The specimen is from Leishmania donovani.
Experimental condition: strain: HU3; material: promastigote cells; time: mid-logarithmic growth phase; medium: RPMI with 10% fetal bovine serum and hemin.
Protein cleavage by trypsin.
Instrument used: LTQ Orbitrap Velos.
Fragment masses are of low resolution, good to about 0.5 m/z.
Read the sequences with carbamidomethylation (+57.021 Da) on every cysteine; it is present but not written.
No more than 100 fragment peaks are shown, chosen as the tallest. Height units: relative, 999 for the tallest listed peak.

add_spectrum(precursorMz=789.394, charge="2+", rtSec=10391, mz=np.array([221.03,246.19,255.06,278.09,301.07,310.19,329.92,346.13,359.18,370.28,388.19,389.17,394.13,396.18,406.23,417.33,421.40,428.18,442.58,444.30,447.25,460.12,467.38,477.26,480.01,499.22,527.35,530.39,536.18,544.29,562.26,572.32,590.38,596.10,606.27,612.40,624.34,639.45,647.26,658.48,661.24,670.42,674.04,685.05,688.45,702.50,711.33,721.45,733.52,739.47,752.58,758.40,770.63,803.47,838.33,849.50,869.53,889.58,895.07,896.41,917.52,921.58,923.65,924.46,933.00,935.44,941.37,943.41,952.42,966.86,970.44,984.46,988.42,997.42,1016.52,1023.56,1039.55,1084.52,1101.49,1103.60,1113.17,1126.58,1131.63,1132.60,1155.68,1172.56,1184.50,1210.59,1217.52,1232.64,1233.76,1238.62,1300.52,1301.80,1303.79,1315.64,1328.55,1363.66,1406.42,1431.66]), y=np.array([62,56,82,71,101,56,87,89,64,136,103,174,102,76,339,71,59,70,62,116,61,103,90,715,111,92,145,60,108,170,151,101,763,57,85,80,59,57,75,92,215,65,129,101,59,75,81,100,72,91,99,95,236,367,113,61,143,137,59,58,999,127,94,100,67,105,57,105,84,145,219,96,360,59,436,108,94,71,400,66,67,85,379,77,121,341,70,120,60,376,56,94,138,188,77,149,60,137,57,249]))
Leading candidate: DVMTDVNNVLAQMK (confident)
Modifications: none
Explained intensity: 54%
Order not shown by the fragments: D1-V2, N8-V9
Labelled peaks:
  278.09 y2
  346.13 b3
  388.19 y3-H2O
  389.17 y3-NH3
  406.23 y3
  447.25 b4
  477.26 y4
  544.29 b5-H2O
  562.26 b5
  572.32 y5-H2O
  590.38 y5
  661.24 b6
  758.40 b7-NH3
  803.47 y7
  917.52 y8
  970.44 b9-H2O
  988.42 b9
  1016.52 y9
  1084.52 b10-NH3
  1101.49 b10
  1131.63 y10
  1132.60 y10 iso1
  1172.56 b11
  1232.64 y11
  1233.76 y11 iso1
  1300.52 b12
  1363.66 y12
  1431.66 b13